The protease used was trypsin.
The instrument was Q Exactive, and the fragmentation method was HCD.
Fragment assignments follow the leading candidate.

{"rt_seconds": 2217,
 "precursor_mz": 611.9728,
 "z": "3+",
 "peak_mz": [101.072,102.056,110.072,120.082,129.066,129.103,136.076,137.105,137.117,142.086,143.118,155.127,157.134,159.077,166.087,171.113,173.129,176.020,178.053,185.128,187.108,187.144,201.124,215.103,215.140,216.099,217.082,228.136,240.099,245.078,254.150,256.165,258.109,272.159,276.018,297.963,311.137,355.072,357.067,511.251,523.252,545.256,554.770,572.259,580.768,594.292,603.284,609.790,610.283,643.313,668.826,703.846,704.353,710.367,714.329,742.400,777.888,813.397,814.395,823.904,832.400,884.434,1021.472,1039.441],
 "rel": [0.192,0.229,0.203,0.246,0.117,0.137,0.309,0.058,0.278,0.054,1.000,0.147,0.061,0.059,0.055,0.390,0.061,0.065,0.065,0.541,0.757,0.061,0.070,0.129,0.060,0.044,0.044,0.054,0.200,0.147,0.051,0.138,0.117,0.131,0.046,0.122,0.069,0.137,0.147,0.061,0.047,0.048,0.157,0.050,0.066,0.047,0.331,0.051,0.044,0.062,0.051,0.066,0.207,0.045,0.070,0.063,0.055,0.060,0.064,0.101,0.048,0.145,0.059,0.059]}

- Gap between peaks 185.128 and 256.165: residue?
  gap=71.037; residue=alanine (A); residue mass=71.037

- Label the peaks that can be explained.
  Q immonium = 101.072; E immonium = 102.056; H immonium = 110.072; a2 = 143.118; b2 = 171.113; y1 = 185.128; y2 = 256.165; a3 = 272.159; b10++ = 511.251; y10++ = 554.770; y11-H2O++ = 609.790; y11-NH3++ = 610.283; y13++ = 703.846; y6 = 714.329; y15++ = 832.400; y8 = 884.434

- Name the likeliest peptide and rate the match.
  GIEQAVQSHAVAEEEAR[Label:13C(6)15N(4)]
Chance of being right: 0.99
Next best: none in contention

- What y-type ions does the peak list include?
  y1, y2, y6, y8, y10, y13 and y15.

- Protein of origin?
  MICOS complex subunit MIC60 (IMMT, Q16891, Homo sapiens), residues 548 to 564.